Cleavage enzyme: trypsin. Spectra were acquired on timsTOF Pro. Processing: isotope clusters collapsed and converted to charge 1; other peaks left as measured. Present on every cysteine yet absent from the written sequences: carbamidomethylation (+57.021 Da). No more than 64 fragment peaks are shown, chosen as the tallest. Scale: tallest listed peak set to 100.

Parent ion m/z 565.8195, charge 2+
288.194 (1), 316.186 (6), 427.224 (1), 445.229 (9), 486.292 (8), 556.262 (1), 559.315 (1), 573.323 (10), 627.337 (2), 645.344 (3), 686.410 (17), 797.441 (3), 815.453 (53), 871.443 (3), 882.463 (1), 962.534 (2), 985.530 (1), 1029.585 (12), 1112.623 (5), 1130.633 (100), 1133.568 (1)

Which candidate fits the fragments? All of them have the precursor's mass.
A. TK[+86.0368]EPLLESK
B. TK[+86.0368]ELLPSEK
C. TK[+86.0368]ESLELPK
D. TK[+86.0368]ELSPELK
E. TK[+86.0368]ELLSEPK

TK[+86.0368]ELSPELK, choice D.

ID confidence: fairly confident, 90%
Identified fragments: y(4) 486.292 | y(5) 573.323 | y(6) 686.410 | y(7) 815.453 | y(8) 1029.585 | b(2) 316.186 | b(3) 445.229 | b(5) 645.344 | b(7) 871.443 | y(7)-H2O 797.441 | b(3)-H2O 427.224 | b(5)-H2O 627.337 | a(2) 288.194 | parent 1130.633